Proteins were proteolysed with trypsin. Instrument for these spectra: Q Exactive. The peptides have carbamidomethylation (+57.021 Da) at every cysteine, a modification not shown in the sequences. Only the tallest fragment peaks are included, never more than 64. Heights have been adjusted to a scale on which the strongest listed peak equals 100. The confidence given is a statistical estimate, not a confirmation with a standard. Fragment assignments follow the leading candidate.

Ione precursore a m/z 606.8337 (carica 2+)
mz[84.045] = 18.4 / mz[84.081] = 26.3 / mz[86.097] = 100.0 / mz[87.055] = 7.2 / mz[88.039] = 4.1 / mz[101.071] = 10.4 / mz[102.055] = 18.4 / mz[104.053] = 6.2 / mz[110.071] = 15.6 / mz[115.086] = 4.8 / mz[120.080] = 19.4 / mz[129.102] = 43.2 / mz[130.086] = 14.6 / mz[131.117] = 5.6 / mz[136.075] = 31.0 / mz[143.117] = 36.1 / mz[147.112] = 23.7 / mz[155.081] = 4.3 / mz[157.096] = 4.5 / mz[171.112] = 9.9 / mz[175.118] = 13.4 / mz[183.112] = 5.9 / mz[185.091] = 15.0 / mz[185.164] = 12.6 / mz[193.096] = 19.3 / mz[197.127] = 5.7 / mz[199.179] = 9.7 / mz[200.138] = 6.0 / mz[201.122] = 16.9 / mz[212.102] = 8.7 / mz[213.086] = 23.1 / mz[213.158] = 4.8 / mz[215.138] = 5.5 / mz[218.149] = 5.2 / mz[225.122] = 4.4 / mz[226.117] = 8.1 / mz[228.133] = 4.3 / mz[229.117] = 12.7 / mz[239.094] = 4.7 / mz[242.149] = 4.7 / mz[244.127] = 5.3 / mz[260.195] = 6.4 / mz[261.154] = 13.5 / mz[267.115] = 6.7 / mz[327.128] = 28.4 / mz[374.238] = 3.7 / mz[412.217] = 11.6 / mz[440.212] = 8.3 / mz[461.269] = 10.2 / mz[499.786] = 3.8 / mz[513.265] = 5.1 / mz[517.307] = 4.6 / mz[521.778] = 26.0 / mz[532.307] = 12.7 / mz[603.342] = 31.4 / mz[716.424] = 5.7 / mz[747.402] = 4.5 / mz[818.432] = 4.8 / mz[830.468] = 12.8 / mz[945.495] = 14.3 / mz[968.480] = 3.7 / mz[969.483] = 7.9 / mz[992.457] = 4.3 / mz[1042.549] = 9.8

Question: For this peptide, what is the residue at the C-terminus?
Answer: Lysine, written K.

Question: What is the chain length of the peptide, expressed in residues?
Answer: A total of 12 residues.

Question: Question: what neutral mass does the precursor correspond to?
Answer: Subtract 1.00728 from the m/z and multiply the result by 2: 1211.653 Da.

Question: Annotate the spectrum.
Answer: [(147.112, "y1+ +K"), (261.154, "y2+ +N"), (374.238, "y3+ +L"), (461.269, "y4+ +S"), (532.307, "y5+ +A"), (603.342, "y6+ +A"), (716.424, "y7+ +I"), (830.468, "y8+ +N"), (945.495, "y9+ +D"), (1042.549, "y10+ +P"), (521.778, "y10++"), (171.112, "b2+ +GL"), (129.102, "y1-H2O+"), (130.086, "y1-NH3+"), (244.127, "y2-NH3+"), (513.265, "y10-NH3++"), (143.117, "a2+"), (327.128, "int(PDN)"), (440.212, "int(LPDN)"), (84.081, "immonium K-NH3"), (86.097, "immonium L/I"), (87.055, "immonium N"), (88.039, "immonium D")]

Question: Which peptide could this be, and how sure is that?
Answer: GLPDNIAASLNK
ID confidence: 99%
Other possibilities: n/a